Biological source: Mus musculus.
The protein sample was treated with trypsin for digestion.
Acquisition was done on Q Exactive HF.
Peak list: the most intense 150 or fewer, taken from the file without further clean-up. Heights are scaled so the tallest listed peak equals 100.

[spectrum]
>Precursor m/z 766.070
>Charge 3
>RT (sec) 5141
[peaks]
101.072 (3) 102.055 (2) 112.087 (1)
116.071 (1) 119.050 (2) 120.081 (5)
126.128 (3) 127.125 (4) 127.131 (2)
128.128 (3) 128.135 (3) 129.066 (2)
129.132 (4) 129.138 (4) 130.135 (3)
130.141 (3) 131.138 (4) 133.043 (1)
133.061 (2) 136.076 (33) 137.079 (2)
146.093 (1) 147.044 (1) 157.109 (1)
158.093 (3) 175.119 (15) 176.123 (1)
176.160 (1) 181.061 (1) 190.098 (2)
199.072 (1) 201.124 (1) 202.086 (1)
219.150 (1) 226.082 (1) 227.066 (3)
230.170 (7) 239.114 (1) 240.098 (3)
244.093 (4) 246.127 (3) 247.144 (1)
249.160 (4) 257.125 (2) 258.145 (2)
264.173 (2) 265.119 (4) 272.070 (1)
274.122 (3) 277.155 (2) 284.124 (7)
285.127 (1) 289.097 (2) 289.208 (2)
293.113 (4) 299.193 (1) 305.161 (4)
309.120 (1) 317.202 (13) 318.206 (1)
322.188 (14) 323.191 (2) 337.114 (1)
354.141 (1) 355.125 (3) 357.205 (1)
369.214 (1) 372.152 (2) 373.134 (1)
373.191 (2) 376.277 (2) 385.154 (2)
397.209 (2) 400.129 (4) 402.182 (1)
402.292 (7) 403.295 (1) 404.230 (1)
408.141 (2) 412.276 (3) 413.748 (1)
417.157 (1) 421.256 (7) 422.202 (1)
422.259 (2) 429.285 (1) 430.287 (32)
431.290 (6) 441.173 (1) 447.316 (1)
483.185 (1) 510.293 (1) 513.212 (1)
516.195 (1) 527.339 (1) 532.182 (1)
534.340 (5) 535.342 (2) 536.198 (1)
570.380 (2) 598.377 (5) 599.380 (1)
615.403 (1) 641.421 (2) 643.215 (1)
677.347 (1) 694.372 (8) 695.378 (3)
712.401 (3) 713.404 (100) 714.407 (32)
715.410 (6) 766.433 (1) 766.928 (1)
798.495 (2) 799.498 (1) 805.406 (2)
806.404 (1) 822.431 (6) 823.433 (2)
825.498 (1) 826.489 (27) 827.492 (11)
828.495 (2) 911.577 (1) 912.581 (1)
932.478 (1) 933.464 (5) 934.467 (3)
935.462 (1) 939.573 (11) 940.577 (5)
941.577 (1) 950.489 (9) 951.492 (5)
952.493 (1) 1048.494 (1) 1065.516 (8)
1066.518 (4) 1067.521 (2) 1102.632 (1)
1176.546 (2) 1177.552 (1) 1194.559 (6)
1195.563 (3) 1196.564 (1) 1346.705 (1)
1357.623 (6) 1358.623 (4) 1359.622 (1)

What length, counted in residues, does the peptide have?
The peptide has 17 residues.

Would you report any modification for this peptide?
Yes, the following: a TMT 6/10/11-plex tag on the N-terminus and carbamidomethylation on C13.

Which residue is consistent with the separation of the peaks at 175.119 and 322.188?
Here the gap is 147.069, a match for phenylalanine (F) with its residue mass of 147.068.

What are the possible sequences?
[TMT6plex]-SLPADILYEDQQC[Carbamidomethyl]LVFR (confidence 0.99)

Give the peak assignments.
713.404: b5
136.076: immonium Y
714.407: b5 M+1
430.287: b2
826.489: b6
175.119: y1
322.188: y2
317.202: b1
827.492: b6 M+1
939.573: b7
950.489: y7
694.372: y5
1065.516: y8
421.256: y3
230.170: intact tag
402.292: a2
284.124: internal-PAD
715.410: b5 M+2
1194.559: y9
431.290: b2 M+1
822.431: y6
1357.623: y10
598.377: b4
933.464: y7-NH3
951.492: y7 M+1
120.081: immonium F
940.577: b7 M+1
534.340: y4
265.119: internal-YE-CO
305.161: y2-NH3
129.132: tag reporter
1066.518: y8 M+1
127.125: tag reporter
1358.623: y10 M+1
244.093: internal-DQ
293.113: internal-YE
249.160: internal-LY-CO
129.138: tag reporter
131.138: tag reporter
246.127: internal-C[Carbamidomethyl]L-CO
355.125: internal-EDQ-H2O
128.135: tag reporter
695.378: y5 M+1
1195.563: y9 M+1
158.093: y1-NH3
130.135: tag reporter
412.276: b2-H2O
101.072: immonium Q
274.122: internal-C[Carbamidomethyl]L
128.128: tag reporter
130.141: tag reporter
934.467: y7-NH3 M+1
126.128: tag reporter
127.131: tag reporter
798.495: a6
823.433: y6 M+1
373.191: internal-C[Carbamidomethyl]LV
137.079: immonium Y M+1
805.406: y6-NH3
372.152: internal-DQQ
289.097: internal-QC[Carbamidomethyl]
323.191: y2 M+1
289.208: a1
828.495: b6 M+2
408.141: internal-YED
257.125: internal-QQ
397.209: internal-LPAD
1176.546: y9-H2O
277.155: internal-LY
535.342: y4 M+1
102.055: immonium E
570.380: a4
422.259: y3 M+1
1067.521: y8 M+2
599.380: b4 M+1
1102.632: b8
133.043: immonium C(cam)
318.206: b1 M+1
952.493: y7 M+2
941.577: b7 M+2
911.577: a7
112.087: immonium R-NH3
1359.622: y10 M+2
402.182: internal-QC[Carbamidomethyl]L
1177.552: y9-H2O M+1
527.339: b3
1196.564: y9 M+2
532.182: internal-DQQC[Carbamidomethyl]
404.230: y3-NH3
219.150: internal-VF-CO
403.295: a2 M+1
806.404: y6-NH3 M+1
799.498: a6 M+1
373.134: internal-EDQ
935.462: y7-NH3 M+2
417.157: internal-QQC[Carbamidomethyl]
510.293: internal-PADIL
1048.494: y8-NH3
536.198: internal-YEDQ
247.144: internal-VF
912.581: a7 M+1
176.123: y1 M+1
1346.705: b10
157.109: y1-H2O
285.127: internal-PAD M+1
677.347: y5-NH3

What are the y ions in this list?
y1, y2, y3, y4, y5, y6, y7, y8, y9 and y10.

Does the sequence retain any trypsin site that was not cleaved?
No, none.

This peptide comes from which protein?
Adenosine 5'-monophosphoramidase HINT2 (Hint2, Q9D0S9), residues 63 to 79.